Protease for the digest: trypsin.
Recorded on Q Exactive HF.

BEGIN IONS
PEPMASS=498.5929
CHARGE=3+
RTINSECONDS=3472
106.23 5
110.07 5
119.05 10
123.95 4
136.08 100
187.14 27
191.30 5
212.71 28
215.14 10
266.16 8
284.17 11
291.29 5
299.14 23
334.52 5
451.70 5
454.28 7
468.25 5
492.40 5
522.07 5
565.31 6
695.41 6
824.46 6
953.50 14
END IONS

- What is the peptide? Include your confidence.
  YYTLEEIQK[Acetyl]HK (near certain)

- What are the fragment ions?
  284.17: y2, 454.28: y3, 695.41: y5, 824.46: y6, 953.50: y7, 266.16: y2-H2O, 565.31: y4-NH3, 468.25: y7-H2O²⁺, 299.14: a2, 187.14: int TL-CO, 215.14: int TL, 110.07: immonium H, 136.08: immonium Y

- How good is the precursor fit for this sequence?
  Calculated m/z: 498.5927; error: +0.5 ppm.

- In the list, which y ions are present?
  y2, y3, y5, y6 and y7.

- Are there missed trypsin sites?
  It has none.